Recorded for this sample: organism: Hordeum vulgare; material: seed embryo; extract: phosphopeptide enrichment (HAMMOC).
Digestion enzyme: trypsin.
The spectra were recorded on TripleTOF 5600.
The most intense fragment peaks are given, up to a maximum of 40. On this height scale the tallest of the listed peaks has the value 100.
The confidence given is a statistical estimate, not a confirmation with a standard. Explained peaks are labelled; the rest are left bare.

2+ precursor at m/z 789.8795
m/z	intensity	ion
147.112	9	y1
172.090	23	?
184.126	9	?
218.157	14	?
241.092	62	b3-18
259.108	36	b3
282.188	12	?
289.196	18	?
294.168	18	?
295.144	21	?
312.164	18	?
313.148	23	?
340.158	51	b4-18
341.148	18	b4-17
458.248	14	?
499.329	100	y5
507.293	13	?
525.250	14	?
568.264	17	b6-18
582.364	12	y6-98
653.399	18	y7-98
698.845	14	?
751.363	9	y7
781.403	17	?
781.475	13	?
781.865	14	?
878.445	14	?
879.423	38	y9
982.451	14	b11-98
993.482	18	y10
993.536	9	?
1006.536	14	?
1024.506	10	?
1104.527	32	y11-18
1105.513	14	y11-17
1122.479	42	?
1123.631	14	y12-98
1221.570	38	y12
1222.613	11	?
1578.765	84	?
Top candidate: GNSVVENGAAT(+79.97)PLAAK
How sure: very high
Not ruled out: none close
Error: -0.4 ppm | Explained intensity: 54% | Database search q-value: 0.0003